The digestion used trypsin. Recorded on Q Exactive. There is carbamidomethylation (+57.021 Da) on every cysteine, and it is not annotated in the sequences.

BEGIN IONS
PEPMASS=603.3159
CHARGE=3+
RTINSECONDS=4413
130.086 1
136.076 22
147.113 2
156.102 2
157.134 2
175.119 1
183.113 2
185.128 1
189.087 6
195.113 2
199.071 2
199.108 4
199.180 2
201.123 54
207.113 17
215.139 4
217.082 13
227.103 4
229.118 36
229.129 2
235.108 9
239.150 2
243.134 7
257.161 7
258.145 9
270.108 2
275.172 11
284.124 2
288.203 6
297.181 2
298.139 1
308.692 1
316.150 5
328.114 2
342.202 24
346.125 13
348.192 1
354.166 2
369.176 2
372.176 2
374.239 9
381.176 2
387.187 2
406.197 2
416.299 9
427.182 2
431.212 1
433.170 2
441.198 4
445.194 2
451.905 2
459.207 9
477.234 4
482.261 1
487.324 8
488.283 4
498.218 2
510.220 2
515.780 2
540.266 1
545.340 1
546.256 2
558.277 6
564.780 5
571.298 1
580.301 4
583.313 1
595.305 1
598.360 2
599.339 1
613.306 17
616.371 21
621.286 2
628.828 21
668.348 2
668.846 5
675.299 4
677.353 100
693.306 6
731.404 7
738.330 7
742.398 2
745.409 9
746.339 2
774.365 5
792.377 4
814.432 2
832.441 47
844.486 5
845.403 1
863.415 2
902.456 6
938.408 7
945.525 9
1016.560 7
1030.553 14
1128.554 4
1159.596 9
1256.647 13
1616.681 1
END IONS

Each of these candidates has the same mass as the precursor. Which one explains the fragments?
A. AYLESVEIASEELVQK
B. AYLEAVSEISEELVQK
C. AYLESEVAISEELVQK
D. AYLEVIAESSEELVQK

The answer is AYLESEVAISEELVQK, option C.

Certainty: high, 99%
Ions assigned:
- 147.113: y1 +K
- 275.172: y2 +Q
- 374.239: y3 +V
- 487.324: y4 +L
- 616.371: y5 +E
- 745.409: y6 +E
- 832.441: y7 +S
- 945.525: y8 +I
- 1016.560: y9 +A
- 235.108: b2 +AY
- 348.192: b3 +L
- 477.234: b4 +E
- 693.306: b6 +SE
- 792.377: b7 +V
- 863.415: b8 +A
- 130.086: y1-NH3
- 257.161: y2-H2O
- 258.145: y2-NH3
- 598.360: y5-H2O
- 599.339: y5-NH3
- 814.432: y7-H2O
- 546.256: b5-H2O
- 675.299: b6-H2O
- 774.365: b7-H2O
- 845.403: b8-H2O
- 207.113: a2
- 298.139: SEV-H2O internal
- 316.150: SEV internal
- 328.114: ESE-H2O internal
- 346.125: ESE internal
- 354.166: EEL-H2O internal
- 372.176: EEL internal
- 387.187: SEVA internal
- 406.197: YLE internal
- 445.194: ESEV internal
- 459.207: LESE internal
- 136.076: Imm-Y
Likely also present: DILIPPEGELDAELRK (3+, m/z 603.33): b2 229.118, b3 342.202, y3 416.299, y4 545.340, y6 731.404, y7 844.486, y9 1030.553, y10 1159.596, y11 1256.647